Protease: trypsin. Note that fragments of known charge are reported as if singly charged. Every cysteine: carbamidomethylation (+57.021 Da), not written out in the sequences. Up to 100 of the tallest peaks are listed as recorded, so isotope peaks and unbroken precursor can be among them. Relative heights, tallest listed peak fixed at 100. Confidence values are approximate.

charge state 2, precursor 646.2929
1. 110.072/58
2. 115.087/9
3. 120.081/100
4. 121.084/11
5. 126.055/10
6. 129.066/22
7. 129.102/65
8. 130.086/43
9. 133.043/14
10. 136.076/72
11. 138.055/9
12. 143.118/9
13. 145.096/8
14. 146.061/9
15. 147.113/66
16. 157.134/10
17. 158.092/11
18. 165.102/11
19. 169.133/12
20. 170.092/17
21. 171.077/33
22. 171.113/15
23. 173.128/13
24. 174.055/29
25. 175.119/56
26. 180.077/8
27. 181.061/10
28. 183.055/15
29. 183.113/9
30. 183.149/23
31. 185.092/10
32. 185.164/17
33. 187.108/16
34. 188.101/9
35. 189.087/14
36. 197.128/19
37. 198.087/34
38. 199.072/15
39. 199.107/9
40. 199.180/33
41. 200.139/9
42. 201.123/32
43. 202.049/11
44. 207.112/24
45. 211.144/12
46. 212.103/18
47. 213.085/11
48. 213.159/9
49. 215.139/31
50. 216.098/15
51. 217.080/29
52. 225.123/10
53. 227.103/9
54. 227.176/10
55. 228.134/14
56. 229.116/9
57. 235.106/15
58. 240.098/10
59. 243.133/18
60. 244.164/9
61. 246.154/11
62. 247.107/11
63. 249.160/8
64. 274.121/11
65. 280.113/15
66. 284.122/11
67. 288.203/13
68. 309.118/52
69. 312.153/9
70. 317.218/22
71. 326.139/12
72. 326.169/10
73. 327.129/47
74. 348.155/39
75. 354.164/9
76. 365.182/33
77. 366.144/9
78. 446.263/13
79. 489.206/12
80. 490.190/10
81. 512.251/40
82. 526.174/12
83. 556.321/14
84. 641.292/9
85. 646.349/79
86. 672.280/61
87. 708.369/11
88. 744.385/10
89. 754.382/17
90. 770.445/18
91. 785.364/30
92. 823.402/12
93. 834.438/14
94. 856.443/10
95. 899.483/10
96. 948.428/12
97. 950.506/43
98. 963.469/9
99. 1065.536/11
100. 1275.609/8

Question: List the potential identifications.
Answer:
1. QSQYLCFW[Dioxidation]K 90%

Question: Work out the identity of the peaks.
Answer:
147.113 y1
365.182 y2
512.251 y3
672.280 y4
785.364 y5
948.428 y6
216.098 b2
129.102 y1-H2O
130.086 y1-NH3
348.155 y2-NH3
198.087 b2-H2O
199.072 b2-NH3
327.129 b3-NH3
489.206 b4-H2O
490.190 b4-NH3
188.101 a2
526.174 int CFW[Dioxidation]
120.081 imm(F)
133.043 imm(C(cam))
136.076 imm(Y)
121.084 imm(F) iso1